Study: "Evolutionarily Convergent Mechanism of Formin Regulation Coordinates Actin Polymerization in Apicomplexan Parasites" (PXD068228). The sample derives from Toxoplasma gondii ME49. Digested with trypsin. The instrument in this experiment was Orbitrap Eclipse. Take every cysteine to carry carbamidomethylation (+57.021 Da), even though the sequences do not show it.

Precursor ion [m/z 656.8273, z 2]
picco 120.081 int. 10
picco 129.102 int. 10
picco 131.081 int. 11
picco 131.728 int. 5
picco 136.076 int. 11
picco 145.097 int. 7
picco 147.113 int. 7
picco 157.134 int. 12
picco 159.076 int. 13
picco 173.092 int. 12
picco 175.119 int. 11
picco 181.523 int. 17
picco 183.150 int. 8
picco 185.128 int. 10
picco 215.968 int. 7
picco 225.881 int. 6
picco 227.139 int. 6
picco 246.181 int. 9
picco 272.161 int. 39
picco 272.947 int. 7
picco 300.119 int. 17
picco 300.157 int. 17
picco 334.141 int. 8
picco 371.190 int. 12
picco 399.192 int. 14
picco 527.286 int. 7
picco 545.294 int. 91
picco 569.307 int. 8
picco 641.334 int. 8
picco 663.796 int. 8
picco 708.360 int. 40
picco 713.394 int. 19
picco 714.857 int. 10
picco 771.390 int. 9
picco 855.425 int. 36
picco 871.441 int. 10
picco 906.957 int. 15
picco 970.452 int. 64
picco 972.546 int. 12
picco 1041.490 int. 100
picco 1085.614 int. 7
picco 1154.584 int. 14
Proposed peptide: SAIADFYPSDVK [confident]
Formula: C60H89N13O20; Calculated monoisotopic mass: 1311.6347 Da; Precursor mass error: +4.1 ppm; Explained intensity: 72%; Bonds covered: 8 of 11; Protein: 5'-3' exoribonuclease, putative (TGME49_305780, S8EYJ2); Protein positions: 829-840; Organism: Toxoplasma gondii; Order not fixed by the main ion series: S1-A2, P8-D10
Annotated peaks: imm(F) = 120.081 | y1-18 = 129.102 | a2 = 131.081 | imm(Y) = 136.076 | y1 = 147.113 | internal AI-28 = 157.134 | b2 = 159.076 | internal AI = 185.128 | y2 = 246.181 | b3 = 272.161 | internal PSD = 300.119 | internal IAD = 300.157 | internal ADF = 334.141 | internal AIAD = 371.190 | y5-18 = 527.286 | y5 = 545.294 | y6 = 708.360 | y7 = 855.425 | y8 = 970.452 | y9 = 1041.490 | y10 = 1154.584